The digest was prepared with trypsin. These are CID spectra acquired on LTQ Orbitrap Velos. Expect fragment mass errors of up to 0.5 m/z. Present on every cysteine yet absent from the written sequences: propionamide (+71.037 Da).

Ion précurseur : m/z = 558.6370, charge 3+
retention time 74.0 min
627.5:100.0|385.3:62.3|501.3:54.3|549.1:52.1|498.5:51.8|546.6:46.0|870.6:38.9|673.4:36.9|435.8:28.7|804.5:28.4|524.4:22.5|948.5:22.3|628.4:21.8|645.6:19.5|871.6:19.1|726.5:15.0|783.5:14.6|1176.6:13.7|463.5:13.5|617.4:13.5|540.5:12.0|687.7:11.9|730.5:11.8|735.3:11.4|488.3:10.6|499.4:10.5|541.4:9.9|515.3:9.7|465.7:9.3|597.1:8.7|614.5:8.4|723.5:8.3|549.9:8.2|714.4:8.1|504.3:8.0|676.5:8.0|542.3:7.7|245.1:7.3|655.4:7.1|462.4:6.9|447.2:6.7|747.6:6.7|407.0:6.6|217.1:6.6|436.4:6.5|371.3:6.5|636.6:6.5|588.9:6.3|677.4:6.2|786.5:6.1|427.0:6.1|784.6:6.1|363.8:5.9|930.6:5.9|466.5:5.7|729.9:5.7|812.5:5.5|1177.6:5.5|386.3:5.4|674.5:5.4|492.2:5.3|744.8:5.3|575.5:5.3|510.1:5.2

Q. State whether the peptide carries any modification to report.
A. The answer is no.

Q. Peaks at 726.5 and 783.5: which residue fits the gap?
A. Here the gap is 57.0, a match for glycine (G) with its residue mass of 57.0.

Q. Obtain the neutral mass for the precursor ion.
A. The calculation (m/z − 1.00728) × 3 returns 1672.889 Da.

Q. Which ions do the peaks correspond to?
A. [(385.3, "y(3) +PIR"), (498.5, "y(4) +L"), (627.5, "y(5) +E"), (726.5, "y(6) +V"), (363.8, "y(6)(2+)"), (783.5, "y(7) +G"), (870.6, "y(8) +S"), (435.8, "y(8)(2+)"), (501.3, "y(9)(2+) +M"), (614.5, "y(11)(2+) +IL"), (723.5, "y(13)(2+) +SM"), (447.2, "b(4)"), (673.4, "b(6) +IL"), (804.5, "b(7) +M"), (948.5, "b(9) +SG"), (524.4, "b(10)(2+) +V"), (1176.6, "b(11) +E"), (588.9, "b(11)(2+)"), (645.6, "b(12)(2+) +L"), (549.1, "y(10)-H2O(2+)"), (714.4, "y(13)-H2O(2+)"), (655.4, "b(6)-H2O"), (786.5, "b(7)-H2O"), (930.6, "b(9)-H2O"), (515.3, "b(10)-H2O(2+)"), (386.3, "y(3) iso1"), (499.4, "y(4) iso1"), (628.4, "y(5) iso1"), (674.5, "b(6) iso1"), (784.6, "y(7) iso1"), (871.6, "y(8) iso1"), (1177.6, "b(11) iso1")]

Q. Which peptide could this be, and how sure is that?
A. LDSMILMSGVELPIR
ID confidence: firm, 99%